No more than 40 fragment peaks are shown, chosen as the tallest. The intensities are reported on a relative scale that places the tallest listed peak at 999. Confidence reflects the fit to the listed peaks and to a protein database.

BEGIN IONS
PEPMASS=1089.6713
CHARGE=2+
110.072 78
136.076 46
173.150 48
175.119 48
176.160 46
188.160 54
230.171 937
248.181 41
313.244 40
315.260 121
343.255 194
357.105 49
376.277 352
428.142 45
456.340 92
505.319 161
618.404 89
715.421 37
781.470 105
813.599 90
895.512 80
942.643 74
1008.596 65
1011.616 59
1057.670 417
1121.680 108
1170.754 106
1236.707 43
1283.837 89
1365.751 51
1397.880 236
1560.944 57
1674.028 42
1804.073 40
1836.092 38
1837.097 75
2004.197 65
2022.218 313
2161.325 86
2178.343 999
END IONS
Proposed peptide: (+229.16)-ILK(+229.16)EDILNYLEK(+229.16)
ID confidence: confident, 99%
Next best: none in contention
Modified residues: a TMT 6/10/11-plex tag on the N-terminus, a TMT 6/10/11-plex tag on K3 and a TMT 6/10/11-plex tag on K12
Error: +0.0 ppm
Bond coverage: 11 of 11
Protein match: Lipoamide acyltransferase component of branched-chain alpha-keto acid dehydrogenase complex, mitochondrial (DBT, P11182)
Taxon: Homo sapiens
Residues the ladder does not order: none
Marked peaks: 136.076 (Imm-Y), 230.171 (cleaved tag), 315.260 (a(1)), 343.255 (b(1)), 376.277 (y(1)), 456.340 (b(2)), 505.319 (y(2)), 618.404 (y(3)), 715.421 (int LK(+229.16)ED), 781.470 (y(4)), 813.599 (b(3)), 895.512 (y(5)), 942.643 (b(4)), 1008.596 (y(6)), 1057.670 (b(5)), 1121.680 (y(7)), 1170.754 (b(6)), 1236.707 (y(8)), 1283.837 (b(7)), 1365.751 (y(9)), 1397.880 (b(8)), 1560.944 (b(9)), 1674.028 (b(10)), 1836.092 (y(11)), 1837.097 (y(11) isotope), 2178.343 (precursor)

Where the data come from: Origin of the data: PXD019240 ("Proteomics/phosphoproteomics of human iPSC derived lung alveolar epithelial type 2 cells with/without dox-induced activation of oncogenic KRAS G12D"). Species: Homo sapiens. Sample conditions: strain: iPSC line with NKX2-1 GFP and SFTPC tdTomato reporters; material: iPSC-derived alveolar epithelial type 2 cells; genotype: doxycycline-inducible KRAS G12D in AAVS1; extract: whole proteome; tmt mix: doxycycline vs vehicle. Digest: trypsin. The experiment used Q Exactive HF-X as its mass spectrometer. The peak lists were processed by MaxQuant, which moves fragments of known charge to their 1+ m/z.